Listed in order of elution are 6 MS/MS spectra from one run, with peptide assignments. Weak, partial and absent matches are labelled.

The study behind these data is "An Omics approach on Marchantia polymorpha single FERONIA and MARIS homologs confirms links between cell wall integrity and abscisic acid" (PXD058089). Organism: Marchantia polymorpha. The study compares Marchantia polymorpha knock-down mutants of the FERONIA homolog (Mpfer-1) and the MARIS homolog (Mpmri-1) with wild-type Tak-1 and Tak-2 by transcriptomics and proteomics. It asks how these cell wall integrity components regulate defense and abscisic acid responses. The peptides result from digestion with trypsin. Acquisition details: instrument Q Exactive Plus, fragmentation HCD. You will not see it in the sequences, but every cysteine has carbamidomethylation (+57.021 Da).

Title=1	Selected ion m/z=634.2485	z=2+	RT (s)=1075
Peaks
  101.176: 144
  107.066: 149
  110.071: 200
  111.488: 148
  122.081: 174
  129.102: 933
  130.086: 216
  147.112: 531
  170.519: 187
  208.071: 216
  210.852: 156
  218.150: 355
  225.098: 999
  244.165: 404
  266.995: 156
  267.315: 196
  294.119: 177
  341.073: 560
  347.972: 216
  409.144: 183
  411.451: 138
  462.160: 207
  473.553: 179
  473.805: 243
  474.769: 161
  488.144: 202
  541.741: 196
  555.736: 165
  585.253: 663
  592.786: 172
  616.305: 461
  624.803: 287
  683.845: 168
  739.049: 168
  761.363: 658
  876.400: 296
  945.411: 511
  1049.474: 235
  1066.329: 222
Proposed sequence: no peptide assigned

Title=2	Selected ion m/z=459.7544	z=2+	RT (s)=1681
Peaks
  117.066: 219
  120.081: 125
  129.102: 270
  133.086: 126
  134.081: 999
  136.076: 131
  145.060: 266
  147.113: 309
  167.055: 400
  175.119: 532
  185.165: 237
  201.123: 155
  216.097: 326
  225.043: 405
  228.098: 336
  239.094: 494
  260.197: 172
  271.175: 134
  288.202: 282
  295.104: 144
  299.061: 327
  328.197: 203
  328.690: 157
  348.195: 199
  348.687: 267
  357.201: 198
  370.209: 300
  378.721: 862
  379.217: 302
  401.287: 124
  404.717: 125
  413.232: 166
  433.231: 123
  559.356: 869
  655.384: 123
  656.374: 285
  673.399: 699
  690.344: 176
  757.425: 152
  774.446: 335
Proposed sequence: GSTNTGLLR - very likely
Modifications: none; Formula: C37H67N13O14; Share of listed intensity explained: 52%; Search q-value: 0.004
Fragment matches: 175.119 (y1); 288.202 (y2); 401.287 (y3); 559.356 (y5); 673.399 (y6); 774.446 (y7); 145.060 (b2); 271.175 (y2-NH3); 655.384 (y6-H2O); 656.374 (y6-NH3); 328.197 (y6-H2O++); 328.690 (y6-NH3++); 757.425 (y7-NH3); 378.721 (y7-H2O++); 379.217 (y7-NH3++); 228.098 (b3-H2O); 117.066 (a2); 216.097 (int. TN)

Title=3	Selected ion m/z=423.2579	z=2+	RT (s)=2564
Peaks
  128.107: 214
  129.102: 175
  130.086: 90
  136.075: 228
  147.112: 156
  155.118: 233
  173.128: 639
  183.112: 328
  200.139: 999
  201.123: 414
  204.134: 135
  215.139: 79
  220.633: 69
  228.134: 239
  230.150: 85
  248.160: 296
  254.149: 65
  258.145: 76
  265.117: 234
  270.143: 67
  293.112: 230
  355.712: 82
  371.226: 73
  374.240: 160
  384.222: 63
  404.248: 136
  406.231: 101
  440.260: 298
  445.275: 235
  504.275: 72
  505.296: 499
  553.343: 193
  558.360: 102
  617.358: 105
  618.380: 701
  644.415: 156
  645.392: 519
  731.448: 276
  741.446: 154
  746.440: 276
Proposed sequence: VTSLAGLGK - near certain
Modifications: none; Formula: C37H68N10O12; Share of listed intensity explained: 38%; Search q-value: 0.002
Fragment matches: 147.112 (y1); 204.134 (y2); 374.240 (y4); 445.275 (y5); 558.360 (y6); 645.392 (y7); 746.440 (y8); 201.123 (b2); 129.102 (y1-H2O); 130.086 (y1-NH3); 183.112 (b2-H2O); 270.143 (b3-H2O); 173.128 (a2); 228.134 (int. GLG)

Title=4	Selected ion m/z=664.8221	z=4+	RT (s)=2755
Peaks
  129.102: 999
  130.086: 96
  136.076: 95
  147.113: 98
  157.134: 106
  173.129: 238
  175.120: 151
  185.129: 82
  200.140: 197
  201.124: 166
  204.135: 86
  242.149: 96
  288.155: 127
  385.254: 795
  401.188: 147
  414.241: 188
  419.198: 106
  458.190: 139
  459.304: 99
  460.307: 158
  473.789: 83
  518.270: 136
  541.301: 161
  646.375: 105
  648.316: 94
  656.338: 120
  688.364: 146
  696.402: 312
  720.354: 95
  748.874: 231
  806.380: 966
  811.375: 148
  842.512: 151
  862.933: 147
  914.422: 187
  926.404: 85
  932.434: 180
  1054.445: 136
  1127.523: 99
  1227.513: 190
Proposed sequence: no reliable match

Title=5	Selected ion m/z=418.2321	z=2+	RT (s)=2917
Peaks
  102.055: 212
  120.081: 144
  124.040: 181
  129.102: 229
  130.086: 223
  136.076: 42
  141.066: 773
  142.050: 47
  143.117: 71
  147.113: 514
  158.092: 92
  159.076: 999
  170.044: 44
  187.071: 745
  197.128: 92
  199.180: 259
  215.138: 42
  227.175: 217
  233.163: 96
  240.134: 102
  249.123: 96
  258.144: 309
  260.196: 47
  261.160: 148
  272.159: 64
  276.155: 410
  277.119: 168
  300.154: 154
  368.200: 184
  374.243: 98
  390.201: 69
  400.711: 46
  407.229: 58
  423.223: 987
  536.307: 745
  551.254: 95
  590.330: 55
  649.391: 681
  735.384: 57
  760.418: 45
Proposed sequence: GEIIFEK - very likely
Modifications: none; Formula: C39H62N8O12; Share of listed intensity explained: 79%; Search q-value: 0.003
Fragment matches: 147.113 (y1); 276.155 (y2); 423.223 (y3); 536.307 (y4); 649.391 (y5); 187.071 (b2); 300.154 (b3); 129.102 (y1-H2O); 130.086 (y1-NH3); 258.144 (y2-H2O); 760.418 (y6-H2O); 159.076 (a2); 272.159 (a3); 199.180 (int. II-CO); 227.175 (int. II); 233.163 (int. IF-CO); 249.123 (int. FE-CO); 261.160 (int. IF); 277.119 (int. FE); 374.243 (int. IIF); 390.201 (int. IFE); 102.055 (imm. E); 120.081 (imm. F)

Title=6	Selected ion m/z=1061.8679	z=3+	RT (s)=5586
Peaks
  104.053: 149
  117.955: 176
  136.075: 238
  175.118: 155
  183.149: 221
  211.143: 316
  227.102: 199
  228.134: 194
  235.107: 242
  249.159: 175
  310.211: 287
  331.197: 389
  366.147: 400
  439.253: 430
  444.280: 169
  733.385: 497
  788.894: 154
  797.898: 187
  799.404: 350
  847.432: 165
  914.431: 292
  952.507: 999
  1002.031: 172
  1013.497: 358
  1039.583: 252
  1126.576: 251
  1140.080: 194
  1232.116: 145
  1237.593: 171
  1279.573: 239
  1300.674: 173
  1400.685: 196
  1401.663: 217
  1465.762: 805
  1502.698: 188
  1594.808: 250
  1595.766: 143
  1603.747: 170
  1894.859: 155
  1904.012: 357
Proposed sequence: not identified